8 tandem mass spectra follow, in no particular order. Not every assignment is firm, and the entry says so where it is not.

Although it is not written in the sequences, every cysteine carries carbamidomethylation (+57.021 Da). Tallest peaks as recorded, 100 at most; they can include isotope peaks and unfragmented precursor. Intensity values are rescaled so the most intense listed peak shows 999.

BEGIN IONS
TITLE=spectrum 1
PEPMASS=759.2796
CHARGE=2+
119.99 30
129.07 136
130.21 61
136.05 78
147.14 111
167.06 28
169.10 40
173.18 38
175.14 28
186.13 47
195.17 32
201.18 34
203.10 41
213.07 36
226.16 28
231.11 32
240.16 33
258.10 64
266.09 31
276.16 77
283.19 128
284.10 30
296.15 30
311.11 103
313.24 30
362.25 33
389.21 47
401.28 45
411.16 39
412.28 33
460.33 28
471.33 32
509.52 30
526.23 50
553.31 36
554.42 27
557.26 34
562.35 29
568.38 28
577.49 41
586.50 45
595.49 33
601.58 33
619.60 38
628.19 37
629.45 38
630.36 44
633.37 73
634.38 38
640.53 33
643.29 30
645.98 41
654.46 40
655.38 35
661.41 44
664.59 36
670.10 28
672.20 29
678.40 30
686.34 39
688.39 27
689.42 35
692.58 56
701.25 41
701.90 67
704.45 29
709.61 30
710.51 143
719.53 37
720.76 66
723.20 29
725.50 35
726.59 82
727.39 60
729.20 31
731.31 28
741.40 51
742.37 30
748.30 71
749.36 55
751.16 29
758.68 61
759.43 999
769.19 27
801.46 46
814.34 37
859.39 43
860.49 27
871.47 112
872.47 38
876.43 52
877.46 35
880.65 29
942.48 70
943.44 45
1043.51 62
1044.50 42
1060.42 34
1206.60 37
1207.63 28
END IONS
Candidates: {"ETES[Phospho]DQDDEIEK": "likely", "ET[Phospho]ESDQDDEIEK": "long shot"}
Positional isomers that this scan does not fully resolve.
From protein: Ankyrin-3 (ANK3, Q12955) | Location: 1442-1453 | Organism: Homo sapiens
Interpreted peaks for the first candidate: 147.14: y1 | 276.16: y2 | 389.21: y3 | 633.37: y5 | 748.30: y6 | 876.43: y7 | 231.11: b2 | 129.07: y1-H2O | 731.31: y6-NH3 | 1060.42: y9-H3PO4 | 645.98: y11-H3PO4++ | 213.07: b2-H2O | 672.20: b6-H3PO4 | 203.10: a2 | 710.51: precursor-H3PO4++ | 634.38: y5 isotope | 877.46: y7 isotope

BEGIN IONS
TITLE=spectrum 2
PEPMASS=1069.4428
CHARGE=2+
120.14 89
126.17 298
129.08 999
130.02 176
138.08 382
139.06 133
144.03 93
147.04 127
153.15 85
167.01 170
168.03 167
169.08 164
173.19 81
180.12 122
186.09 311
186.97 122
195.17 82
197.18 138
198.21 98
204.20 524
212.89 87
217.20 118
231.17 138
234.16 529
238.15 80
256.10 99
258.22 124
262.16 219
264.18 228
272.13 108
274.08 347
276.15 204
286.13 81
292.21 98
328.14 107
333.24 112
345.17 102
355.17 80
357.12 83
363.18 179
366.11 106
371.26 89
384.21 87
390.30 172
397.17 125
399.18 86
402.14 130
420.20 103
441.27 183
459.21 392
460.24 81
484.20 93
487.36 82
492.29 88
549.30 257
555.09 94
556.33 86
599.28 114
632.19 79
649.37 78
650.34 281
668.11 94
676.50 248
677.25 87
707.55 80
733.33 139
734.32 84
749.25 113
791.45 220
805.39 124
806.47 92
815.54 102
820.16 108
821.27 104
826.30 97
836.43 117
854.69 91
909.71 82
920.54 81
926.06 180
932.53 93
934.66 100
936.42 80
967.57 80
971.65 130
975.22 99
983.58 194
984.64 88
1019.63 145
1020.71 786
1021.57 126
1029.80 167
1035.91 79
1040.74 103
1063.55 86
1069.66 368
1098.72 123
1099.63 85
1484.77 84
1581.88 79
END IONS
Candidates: {"EQSNDS[Phospho]LRVNHNDGEESK": "likely", "EQS[Phospho]NDSLRVNHNDGEESK": "long shot"}
Positional isomers that this scan does not fully resolve.
From protein: Calcium-responsive transcription factor (CARF, Q8N187) | Location: 2-19 | Organism: Homo sapiens
Interpreted peaks for the first candidate: 147.04: y1 | 234.16: y2 | 363.18: y3 | 492.29: y4 | 549.30: y5 | 258.22: b2 | 345.17: b3 | 459.21: b4 | 129.08: y1-H2O | 217.20: y2-NH3 | 1581.88: y14-H3PO4 | 328.14: b3-NH3 | 441.27: b4-H2O | 836.43: b7-H2O | 632.19: b11-H3PO4++ | 826.30: a7 | 1020.71: precursor-H3PO4++ | 460.24: b4 isotope

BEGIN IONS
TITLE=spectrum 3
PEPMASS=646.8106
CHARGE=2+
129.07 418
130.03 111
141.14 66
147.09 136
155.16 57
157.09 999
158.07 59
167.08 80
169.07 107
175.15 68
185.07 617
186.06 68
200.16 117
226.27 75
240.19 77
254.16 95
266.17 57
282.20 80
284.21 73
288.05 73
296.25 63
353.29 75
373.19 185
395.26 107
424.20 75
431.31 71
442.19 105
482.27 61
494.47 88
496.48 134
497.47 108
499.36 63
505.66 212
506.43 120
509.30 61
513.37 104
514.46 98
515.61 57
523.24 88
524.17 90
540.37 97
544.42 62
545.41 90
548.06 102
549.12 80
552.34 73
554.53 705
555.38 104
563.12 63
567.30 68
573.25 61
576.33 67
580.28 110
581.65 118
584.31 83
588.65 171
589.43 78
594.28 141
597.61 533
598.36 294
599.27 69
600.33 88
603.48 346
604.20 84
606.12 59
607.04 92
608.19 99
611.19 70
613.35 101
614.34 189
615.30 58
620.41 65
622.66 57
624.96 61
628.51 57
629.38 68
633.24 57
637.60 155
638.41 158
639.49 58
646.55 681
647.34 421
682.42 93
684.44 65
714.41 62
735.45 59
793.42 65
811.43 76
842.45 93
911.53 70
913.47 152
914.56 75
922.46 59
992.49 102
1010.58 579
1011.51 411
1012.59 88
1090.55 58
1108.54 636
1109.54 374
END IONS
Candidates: {"SPPLSPEEKT[Phospho]K": "near certain"}
Molecular formula: C53H90N13O22P | Explained intensity: 46% | Cleavages seen: 7 of 10 | From protein: Jouberin (AHI1, Q8N157) | Location: 1123-1133 | Organism: Homo sapiens | Stretches of unproven order: E7-T10
Interpreted peaks: 147.09: y1 | 714.41: y5 | 811.43: y6 | 1011.51: y8 | 1108.54: y9 | 603.48: y10++ | 185.07: b2 | 282.20: b3 | 395.26: b4 | 482.27: b5 | 129.07: y1-H2O | 567.30: y4-H2O | 793.42: y6-H2O | 913.47: y8-H3PO4 | 1010.58: y9-H3PO4 | 1090.55: y9-H2O | 167.08: b2-H2O | 157.09: a2 | 254.16: a3 | 554.53: y10-H3PO4++ or y9++ | 597.61: precursor-H3PO4++ | 914.56: y8-H3PO4 isotope | 1012.59: y8 isotope | 1109.54: y9 isotope

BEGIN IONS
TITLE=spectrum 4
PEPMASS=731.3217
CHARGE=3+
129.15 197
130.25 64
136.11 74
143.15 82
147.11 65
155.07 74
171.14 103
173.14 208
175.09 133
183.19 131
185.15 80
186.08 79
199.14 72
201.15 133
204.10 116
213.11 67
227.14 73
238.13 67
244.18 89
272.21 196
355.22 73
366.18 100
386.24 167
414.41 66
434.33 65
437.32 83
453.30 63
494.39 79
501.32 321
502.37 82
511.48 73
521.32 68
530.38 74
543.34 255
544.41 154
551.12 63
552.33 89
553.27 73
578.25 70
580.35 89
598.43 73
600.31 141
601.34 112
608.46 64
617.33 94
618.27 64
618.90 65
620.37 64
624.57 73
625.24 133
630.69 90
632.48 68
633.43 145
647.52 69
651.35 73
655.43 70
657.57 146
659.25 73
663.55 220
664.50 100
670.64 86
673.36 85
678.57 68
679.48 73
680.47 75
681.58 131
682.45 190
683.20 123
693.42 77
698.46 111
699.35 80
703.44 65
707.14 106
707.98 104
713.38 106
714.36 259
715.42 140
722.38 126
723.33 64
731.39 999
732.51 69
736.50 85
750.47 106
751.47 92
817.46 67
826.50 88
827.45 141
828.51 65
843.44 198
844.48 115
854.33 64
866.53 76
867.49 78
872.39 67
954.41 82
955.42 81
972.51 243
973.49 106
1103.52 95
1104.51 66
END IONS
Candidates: {"GLSS[Phospho]PEQSPGTVEENVDNPR": "toss-up", "GLSSPEQS[Phospho]PGTVEENVDNPR": "long shot", "GLS[Phospho]SPEQSPGTVEENVDNPR": "long shot"}
Positional isomers that this scan does not fully resolve.
From protein: Ras-specific guanine nucleotide-releasing factor 2 (RASGRF2, O14827) | Location: 791-810 | Organism: Homo sapiens
Interpreted peaks for the first candidate: 175.09: y1 | 272.21: y2 | 386.24: y3 | 501.32: y4 | 600.31: y5 | 714.36: y6 | 843.44: y7 | 972.51: y8 | 171.14: b2 | 651.35: b6 | 954.41: y8-H2O | 143.15: a2 | 502.37: y4 isotope | 715.42: y6 isotope | 844.48: y7 isotope | 973.49: y8 isotope

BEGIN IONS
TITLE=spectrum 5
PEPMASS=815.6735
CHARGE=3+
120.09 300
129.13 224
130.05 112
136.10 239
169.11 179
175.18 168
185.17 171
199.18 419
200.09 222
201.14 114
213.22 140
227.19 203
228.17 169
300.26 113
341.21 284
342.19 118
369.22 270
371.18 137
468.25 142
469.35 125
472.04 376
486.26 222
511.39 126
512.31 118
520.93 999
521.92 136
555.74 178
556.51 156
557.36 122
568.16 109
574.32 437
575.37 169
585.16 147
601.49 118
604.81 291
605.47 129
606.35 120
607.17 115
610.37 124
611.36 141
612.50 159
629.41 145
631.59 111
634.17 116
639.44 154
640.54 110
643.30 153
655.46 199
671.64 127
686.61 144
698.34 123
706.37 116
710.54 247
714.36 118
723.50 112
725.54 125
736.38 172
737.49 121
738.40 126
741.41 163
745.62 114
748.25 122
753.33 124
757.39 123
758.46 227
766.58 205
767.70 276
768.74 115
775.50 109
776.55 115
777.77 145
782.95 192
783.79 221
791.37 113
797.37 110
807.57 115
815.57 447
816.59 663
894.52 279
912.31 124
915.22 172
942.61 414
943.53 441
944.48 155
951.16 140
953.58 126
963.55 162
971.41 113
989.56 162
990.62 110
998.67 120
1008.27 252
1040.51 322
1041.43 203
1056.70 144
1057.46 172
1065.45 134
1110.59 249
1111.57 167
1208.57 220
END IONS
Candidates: {"ETSSPGTDDVFTPAPSDS[Phospho]PSSQR": "very likely"}
Molecular formula: C97H150N27O45P | Explained intensity: 29% | Cleavages seen: 9 of 22 | From protein: Sodium/hydrogen exchanger 1 (SLC9A1, P19634) | Location: 768-790 | Organism: Homo sapiens | Stretches of unproven order: E1-D8, D9-V10, P13-A14, S16-D17, P19-Q22
Interpreted peaks: 175.18: y1 | 574.32: y5 | 741.41: y6 | 943.53: y8 | 1040.51: y9 | 520.93: y9++ | 1208.57: y11 | 604.81: y11++ | 655.46: y12++ | 775.50: b8 | 989.56: b10 | 758.46: y7-H3PO4 | 942.61: y9-H3PO4 | 757.39: b8-H2O | 472.04: y9-H3PO4++ or y8++ | 120.09: imm(F) | 575.37: y5 isotope | 944.48: y8 isotope | 990.62: b10 isotope | 1041.43: y9 isotope

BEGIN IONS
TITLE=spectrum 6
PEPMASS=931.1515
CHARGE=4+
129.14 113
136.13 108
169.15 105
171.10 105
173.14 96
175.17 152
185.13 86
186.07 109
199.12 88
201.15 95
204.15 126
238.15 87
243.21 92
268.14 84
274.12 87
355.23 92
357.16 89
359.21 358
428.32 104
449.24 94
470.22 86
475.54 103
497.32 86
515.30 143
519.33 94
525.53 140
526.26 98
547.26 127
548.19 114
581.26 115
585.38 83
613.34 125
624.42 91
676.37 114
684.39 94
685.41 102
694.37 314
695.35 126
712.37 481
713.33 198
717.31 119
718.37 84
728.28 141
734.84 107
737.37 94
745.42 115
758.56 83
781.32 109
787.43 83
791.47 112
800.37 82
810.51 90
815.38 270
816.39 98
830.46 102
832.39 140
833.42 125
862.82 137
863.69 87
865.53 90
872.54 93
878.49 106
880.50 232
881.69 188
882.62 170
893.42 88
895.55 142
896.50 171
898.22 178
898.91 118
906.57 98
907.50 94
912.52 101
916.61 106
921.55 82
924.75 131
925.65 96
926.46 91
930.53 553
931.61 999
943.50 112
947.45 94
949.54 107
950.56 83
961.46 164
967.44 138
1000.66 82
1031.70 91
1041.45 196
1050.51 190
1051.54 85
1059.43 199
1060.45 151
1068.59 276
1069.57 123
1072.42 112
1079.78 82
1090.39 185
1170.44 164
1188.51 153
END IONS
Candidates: {"GEHSSTLPASTPSYTSGTSPTSLSSLEEDSDSS[Phospho]PSR": "very likely"}
Molecular formula: C148H234N41O69P | Explained intensity: 41% | Cleavages seen: 13 of 35 | From protein: Protein bassoon (BSN, Q9UPA5) | Location: 977-1012 | Organism: Homo sapiens | Stretches of unproven order: G1-L7, P8-A9, P12-G17, T18-L26, E28-D29, P34-S35
Interpreted peaks: 175.17: y1 | 359.21: y3 | 526.26: y4 | 613.34: y5 | 728.28: y6 | 815.38: y7 | 1059.43: y9 | 1188.51: y10 | 1031.70: y19++ | 712.37: b7 | 880.50: b9 | 967.44: b10 | 1068.59: b11 | 428.32: y4-H3PO4 | 515.30: y5-H3PO4 | 717.31: y7-H3PO4 | 832.39: y8-H3PO4 | 961.46: y9-H3PO4 | 1041.45: y9-H2O | 169.15: b2-H2O | 581.26: b6-H2O | 694.37: b7-H2O | 791.47: b8-H2O | 949.54: b10-H2O | 1050.51: b11-H2O | 470.22: a5 | 684.39: a7 | 136.13: imm(Y) | 695.35: b7-H2O isotope | 713.33: b7 isotope | 816.39: y7 isotope | 950.56: b10-H2O isotope | 1051.54: b11-H2O isotope | 1060.45: y9 isotope | 1069.57: b11 isotope

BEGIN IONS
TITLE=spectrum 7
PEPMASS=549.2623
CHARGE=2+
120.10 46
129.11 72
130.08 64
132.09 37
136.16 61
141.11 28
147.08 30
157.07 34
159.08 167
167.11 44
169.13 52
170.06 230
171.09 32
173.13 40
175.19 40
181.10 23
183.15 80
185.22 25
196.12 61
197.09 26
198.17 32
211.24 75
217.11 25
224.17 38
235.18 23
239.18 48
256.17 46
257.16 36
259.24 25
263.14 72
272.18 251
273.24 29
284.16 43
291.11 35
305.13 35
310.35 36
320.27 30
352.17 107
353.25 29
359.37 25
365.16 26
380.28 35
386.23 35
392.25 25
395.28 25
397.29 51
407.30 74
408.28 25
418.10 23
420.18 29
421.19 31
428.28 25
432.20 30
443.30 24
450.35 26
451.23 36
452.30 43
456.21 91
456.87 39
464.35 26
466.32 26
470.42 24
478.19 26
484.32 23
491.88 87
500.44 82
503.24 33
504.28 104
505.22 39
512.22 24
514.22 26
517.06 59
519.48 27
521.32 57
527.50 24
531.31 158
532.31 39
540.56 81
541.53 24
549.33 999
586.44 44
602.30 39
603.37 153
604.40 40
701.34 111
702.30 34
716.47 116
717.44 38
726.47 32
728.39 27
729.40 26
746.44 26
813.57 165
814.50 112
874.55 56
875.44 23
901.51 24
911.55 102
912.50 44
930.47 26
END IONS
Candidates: {"WPIVYS[Phospho]PR": "near certain"}
Molecular formula: C50H73N12O14P | Explained intensity: 29% | Cleavages seen: 6 of 7 | From protein: Histone deacetylase 11 (HDAC11, Q96DB2) | Location: 16-23 | Organism: Homo sapiens | Stretches of unproven order: Y5-S6
Interpreted peaks: 175.19: y1 | 272.18: y2 | 602.30: y4 | 701.34: y5 | 911.55: y7 | 456.21: y7++ | 284.16: b2 | 397.29: b3 | 504.28: y4-H3PO4 | 603.37: y5-H3PO4 | 716.47: y6-H3PO4 | 813.57: y7-H3PO4 | 728.39: b6-H3PO4 | 256.17: a2 | 500.44: precursor-H3PO4++ | 540.56: precursor-H2O++ | 136.16: imm(Y) | 505.22: y4-H3PO4 isotope | 604.40: y5-H3PO4 isotope | 702.30: y5 isotope | 717.44: y6-H3PO4 isotope | 912.50: y7 isotope

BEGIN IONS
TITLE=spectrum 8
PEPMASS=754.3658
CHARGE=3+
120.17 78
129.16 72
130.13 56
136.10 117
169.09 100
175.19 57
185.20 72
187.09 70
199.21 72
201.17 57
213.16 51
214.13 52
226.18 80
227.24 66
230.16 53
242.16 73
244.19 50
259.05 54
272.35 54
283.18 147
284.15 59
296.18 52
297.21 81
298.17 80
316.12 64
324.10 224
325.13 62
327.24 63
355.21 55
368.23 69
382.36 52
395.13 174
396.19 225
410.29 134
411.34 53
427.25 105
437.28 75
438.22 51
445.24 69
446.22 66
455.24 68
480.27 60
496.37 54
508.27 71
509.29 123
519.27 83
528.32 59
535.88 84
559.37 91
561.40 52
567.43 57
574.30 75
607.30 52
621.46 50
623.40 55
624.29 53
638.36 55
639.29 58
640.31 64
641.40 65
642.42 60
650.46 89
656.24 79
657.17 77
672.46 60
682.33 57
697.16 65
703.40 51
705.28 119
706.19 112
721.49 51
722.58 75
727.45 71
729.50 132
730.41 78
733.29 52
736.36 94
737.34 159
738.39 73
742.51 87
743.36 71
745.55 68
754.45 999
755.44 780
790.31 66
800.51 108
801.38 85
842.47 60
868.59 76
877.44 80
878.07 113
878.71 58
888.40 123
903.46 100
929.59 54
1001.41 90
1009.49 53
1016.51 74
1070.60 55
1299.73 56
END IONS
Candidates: {"S[Phospho]GVALPGAAGTPADSEAGLLEAAR": "very likely"}
Molecular formula: C92H154N27O37P | Explained intensity: 22% | Cleavages seen: 12 of 23 | From protein: Inactive phospholipase C-like protein 1 (PLCL1, Q15111) | Location: 47-70 | Organism: Homo sapiens | Stretches of unproven order: S1-V3, P6-A8, A9-T11, P12-D14, L20-A23
Interpreted peaks: 175.19: y1 | 559.37: y5 | 672.46: y6 | 729.50: y7 | 800.51: y8 | 929.59: y9 | 1016.51: y10 | 1299.73: y13 | 650.46: y13++ | 877.44: y19++ | 324.10: b3 | 395.13: b4 | 508.27: b5 | 733.29: b8 | 623.40: b14++ | 641.40: y13-H2O++ | 226.18: b3-H3PO4 | 297.21: b4-H3PO4 | 410.29: b5-H3PO4 | 574.30: b14-H3PO4++ | 682.33: b16-H3PO4++ | 296.18: a3 | 480.27: a5 | 730.41: y7 isotope

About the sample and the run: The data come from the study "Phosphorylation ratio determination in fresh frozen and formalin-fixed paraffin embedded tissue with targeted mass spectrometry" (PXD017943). Origin (species): Homo sapiens. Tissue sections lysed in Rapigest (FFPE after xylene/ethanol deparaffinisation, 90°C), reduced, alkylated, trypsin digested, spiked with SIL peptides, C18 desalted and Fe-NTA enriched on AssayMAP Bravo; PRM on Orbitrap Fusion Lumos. Data acquired on Orbitrap Fusion Lumos. Fragment m/z values are accurate only to about 0.5.